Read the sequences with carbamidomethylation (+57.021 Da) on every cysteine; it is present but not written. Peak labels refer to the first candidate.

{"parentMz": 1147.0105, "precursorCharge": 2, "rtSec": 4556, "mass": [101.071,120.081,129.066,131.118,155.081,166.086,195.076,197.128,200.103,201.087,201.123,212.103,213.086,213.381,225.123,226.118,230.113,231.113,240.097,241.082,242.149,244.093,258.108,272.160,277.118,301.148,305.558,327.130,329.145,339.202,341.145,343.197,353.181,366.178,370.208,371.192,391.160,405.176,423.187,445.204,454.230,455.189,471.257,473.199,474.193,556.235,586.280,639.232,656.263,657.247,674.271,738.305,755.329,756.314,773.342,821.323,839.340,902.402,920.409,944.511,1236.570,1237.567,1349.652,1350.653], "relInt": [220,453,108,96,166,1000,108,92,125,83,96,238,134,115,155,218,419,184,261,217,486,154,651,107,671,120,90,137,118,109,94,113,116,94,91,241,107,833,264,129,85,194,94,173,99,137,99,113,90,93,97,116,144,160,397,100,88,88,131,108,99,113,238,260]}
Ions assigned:
- 166.09: y(1)+
- 423.19: y(3)+
- 129.07: b(2)+
- 200.10: b(3)+
- 329.15: b(4)+
- 473.20: b(6)+
- 674.27: b(8)+
- 773.34: b(9)+
- 920.41: b(10)+
- 277.12: y(2)-H2O+
- 405.18: y(3)-H2O+
- 455.19: b(6)-H2O+
- 656.26: b(8)-H2O+
- 657.25: b(8)-NH3+
- 755.33: b(9)-H2O+
- 756.31: b(9)-NH3+
- 902.40: b(10)-H2O+
- 101.07: a(2)+
- 301.15: a(4)+
- 445.20: a(6)+
- 201.09: AE internal
- 212.10: QT-H2O internal
- 230.11: QT internal
- 240.10: QE-H2O internal
- 242.15: QI internal
- 244.09: DQ internal
- 258.11: QE internal
- 343.20: TQI internal
- 353.18: IQE-H2O internal
- 370.21: QIQ internal
- 371.19: IQE internal
- 391.16: FDQ internal
- 471.26: QTQI internal
- 120.08: imm F
Matches:
* AGAEGSSNVFSMFDQTQIQEF | 0.90
Chemical formula: C99H145N25O36S
Matched intensity: 69%
Cleavages seen: 9 of 20
Taxon: Mus musculus
Precursor neutral mass: 2292.006 Da
Termini: one end was not made by the enzyme

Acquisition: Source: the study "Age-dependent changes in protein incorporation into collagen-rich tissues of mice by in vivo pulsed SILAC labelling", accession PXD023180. The sample was taken from Mus musculus. The sample: treatment: pulsed SILAC heavy lysine diet. The enzyme used for digestion was trypsin. MS/MS fragmentation: HCD.